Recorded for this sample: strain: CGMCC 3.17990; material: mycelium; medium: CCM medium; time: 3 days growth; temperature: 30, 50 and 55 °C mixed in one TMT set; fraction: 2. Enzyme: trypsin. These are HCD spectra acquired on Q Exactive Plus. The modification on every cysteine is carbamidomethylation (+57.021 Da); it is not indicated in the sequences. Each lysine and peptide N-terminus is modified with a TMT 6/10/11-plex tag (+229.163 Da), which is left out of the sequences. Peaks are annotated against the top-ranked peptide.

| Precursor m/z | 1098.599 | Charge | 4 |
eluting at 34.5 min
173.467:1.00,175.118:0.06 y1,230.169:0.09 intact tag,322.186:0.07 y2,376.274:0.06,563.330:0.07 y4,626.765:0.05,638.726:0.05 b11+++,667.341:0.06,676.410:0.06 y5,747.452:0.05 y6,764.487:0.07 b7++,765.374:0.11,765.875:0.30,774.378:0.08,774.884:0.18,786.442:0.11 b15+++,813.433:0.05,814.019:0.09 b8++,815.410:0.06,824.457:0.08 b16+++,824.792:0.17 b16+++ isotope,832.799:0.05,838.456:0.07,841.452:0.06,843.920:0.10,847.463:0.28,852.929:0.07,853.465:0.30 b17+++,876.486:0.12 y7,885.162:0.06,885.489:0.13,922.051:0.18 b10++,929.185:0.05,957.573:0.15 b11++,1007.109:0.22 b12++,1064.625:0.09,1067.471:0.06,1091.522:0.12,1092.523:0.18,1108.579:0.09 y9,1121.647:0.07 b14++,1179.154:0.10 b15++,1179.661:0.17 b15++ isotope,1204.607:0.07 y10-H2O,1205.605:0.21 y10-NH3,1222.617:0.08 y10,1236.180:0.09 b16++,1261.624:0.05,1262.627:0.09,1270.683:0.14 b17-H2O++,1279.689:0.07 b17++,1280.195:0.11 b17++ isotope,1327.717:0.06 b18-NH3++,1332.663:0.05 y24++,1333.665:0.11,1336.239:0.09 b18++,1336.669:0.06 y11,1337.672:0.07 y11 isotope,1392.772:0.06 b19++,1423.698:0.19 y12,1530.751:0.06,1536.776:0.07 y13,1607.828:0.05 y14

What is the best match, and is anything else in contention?
KKPNQLMVTDAVNDDNSIIALSNNTMEALQLFR (99%)

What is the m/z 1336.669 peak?
mz=1336.669; ion=y11; description=the last 11 residues (NNTMEALQLFR), charge 1+

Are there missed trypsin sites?
1, after K1.

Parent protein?
Putative cell division control protein (CTHT_0027280, G0S6Y2, Chaetomium thermophilum), residues 37 to 69.